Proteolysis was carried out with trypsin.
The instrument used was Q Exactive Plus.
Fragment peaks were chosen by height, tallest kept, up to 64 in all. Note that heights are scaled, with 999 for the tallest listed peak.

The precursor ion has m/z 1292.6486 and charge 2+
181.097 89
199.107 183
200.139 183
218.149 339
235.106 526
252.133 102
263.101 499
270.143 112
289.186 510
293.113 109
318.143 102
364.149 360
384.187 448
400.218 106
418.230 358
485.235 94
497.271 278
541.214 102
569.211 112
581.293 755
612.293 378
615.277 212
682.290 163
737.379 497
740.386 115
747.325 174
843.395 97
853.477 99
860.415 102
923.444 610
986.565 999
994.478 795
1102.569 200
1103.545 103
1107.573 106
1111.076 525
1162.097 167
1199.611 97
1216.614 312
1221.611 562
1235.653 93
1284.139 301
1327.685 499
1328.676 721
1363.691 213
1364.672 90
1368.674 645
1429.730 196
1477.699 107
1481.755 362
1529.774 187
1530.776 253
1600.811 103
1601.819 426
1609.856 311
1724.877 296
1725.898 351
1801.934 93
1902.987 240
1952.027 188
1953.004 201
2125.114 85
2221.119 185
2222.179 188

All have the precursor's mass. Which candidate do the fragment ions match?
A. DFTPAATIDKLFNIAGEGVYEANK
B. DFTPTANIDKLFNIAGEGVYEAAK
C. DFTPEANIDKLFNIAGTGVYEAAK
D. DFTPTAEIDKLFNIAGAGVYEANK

B = DFTPTANIDKLFNIAGEGVYEAAK.

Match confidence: very high
Labelled peaks:
  994.478 y10
  581.293 y5
  1368.674 y13
  923.444 y9
  1221.611 y12
  235.106 a2
  1111.076 y21(2+)
  289.186 y3
  263.101 b2
  737.379 y7
  384.187 int. PTAN
  612.293 int. PTANID
  1481.755 y14
  364.149 b3
  418.230 y4
  218.149 y2
  1216.614 b11
  1609.856 y15
  1284.139 precursor-NH3(2+)
  1724.877 y16
  497.271 int. PTANI
  1363.691 b12
  615.277 b6-H2O
  1102.569 y21-NH3(2+)
  1952.027 y18
  2221.119 y21
  199.107 int. TP
  200.139 y2-H2O
  747.325 b7
  270.143 int. PTA
  293.113 int. YE
  400.218 y4-H2O
  1107.573 y11
  1103.545 b10
  860.415 b8
  252.133 int. PTA-H2O
  1199.611 b11-NH3
  843.395 b8-NH3
  181.097 int. TP-H2O